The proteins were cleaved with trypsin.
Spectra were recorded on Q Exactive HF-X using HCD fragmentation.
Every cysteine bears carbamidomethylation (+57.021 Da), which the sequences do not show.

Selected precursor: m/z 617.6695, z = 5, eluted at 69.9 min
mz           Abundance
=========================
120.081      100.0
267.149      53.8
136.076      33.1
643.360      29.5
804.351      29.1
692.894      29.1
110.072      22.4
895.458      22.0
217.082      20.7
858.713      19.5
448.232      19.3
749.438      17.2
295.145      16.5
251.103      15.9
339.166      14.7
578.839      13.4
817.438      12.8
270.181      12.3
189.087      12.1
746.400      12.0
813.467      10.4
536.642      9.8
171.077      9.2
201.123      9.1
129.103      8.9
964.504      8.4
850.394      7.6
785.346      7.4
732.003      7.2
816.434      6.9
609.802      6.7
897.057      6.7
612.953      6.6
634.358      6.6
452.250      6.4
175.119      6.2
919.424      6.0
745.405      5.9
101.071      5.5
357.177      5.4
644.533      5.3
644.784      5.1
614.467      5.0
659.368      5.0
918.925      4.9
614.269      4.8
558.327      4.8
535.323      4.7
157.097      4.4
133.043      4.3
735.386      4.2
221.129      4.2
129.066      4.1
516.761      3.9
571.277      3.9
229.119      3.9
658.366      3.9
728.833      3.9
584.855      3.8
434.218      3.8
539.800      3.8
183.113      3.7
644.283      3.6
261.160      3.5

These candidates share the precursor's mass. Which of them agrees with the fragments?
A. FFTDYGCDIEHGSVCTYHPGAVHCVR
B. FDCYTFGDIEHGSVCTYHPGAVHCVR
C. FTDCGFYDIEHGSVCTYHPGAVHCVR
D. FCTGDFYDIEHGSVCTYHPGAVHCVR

Option A: FFTDYGCDIEHGSVCTYHPGAVHCVR.

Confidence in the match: almost certain
Identified fragments:
  175.119 y1
  434.218 y3
  571.277 y4
  895.458 y8
  448.232 y8²⁺
  516.761 y9²⁺
  728.833 y12²⁺
  850.394 y15²⁺
  918.925 y16²⁺
  612.953 y16³⁺
  732.003 y19³⁺
  785.346 y20³⁺
  804.351 y21³⁺
  858.713 y22³⁺
  897.057 y23³⁺
  295.145 b2
  267.149 a2
  614.269 prec-NH3⁵⁺
  101.071 internal GA-CO
  129.066 internal GA
  189.087 internal TD-CO
  201.123 internal DI-CO
  217.082 internal TD
  229.119 internal DI
  110.072 Imm-H
  120.081 Imm-F
  133.043 Imm-C(cam)
  136.076 Imm-Y
  614.467 prec-NH3⁵⁺ M+1
  919.424 y16²⁺ M+1